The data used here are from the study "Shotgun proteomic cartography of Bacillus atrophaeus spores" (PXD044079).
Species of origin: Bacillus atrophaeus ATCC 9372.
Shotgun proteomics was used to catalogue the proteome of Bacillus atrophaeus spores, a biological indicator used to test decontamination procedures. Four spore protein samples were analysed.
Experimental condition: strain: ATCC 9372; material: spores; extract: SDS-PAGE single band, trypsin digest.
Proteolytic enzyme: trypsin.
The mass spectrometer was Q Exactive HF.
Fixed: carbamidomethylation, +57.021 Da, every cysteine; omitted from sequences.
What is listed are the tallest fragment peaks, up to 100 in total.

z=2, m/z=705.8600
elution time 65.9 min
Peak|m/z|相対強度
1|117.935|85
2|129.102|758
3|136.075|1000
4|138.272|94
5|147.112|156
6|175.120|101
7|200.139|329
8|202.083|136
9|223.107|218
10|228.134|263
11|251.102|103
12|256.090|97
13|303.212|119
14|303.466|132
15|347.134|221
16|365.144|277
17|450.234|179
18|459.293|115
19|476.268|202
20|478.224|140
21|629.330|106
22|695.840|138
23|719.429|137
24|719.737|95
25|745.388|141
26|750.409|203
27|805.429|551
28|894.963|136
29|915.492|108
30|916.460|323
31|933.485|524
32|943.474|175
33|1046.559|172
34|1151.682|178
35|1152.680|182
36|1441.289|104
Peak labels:
- 147.112: y1+ +K
- 476.268: y4+ +SLE
- 805.429: y7+ +VTE
- 933.485: y8+ +Q
- 1046.559: y9+ +I
- 251.102: b2+ +YS
- 365.144: b3+ +N
- 478.224: b4+ +I
- 129.102: y1-H2O+
- 916.460: y8-NH3+
- 347.134: b3-H2O+
- 223.107: a2+
- 450.234: a4+
- 200.139: int NI-CO
- 202.083: int SN
- 228.134: int NI
- 136.075: Imm-Y
Rank 1: YSNIQVTESLEK 0.99
Monoisotopic mass: 1409.7038 Da; Mass error: +1.1 ppm; Explained intensity: 69%; Cleavages seen: 6 of 11; Source protein: Late competence protein ComER (BATR1942_11120, A0ABN3ZBG6); Species: Bacillus atrophaeus